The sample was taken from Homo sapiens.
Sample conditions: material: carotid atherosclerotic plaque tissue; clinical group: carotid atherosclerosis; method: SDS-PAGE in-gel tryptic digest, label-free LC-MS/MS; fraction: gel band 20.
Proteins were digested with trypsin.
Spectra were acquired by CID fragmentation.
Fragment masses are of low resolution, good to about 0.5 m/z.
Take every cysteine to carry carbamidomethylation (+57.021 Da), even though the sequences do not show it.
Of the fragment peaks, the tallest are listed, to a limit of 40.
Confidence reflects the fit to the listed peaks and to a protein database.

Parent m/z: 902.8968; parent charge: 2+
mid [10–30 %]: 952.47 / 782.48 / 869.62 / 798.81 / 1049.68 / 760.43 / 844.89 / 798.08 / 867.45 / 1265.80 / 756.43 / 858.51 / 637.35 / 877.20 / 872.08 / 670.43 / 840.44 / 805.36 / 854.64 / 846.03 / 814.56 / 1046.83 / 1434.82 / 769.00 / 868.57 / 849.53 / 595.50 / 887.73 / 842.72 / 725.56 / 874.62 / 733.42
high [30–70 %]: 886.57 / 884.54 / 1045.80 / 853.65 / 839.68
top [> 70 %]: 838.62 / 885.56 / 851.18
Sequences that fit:
#1 LEKPQEQPVSEGGCSC | 0.90
Modifications: only the fixed ones; Chemical formula: C72H117N21O29S2; Backbone bonds with an ion: 5 of 15; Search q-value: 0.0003; Source protein: Ras-related protein Rab-6A (RAB6A, P20340); Protein positions: 193-208; Taxon: Homo sapiens; Measured neutral mass: 1803.779 Da; Order not shown by the fragments: L1-K3, P4-E6, P8-V9, S10-E11, G12-C16
Peak labels:
- 756.43: y7
- 952.47: y9
- 1434.82: y13
- 725.56: b6
- 853.65: b7
- 1049.68: b9
- 1265.80: b11
- 854.64: b7 13C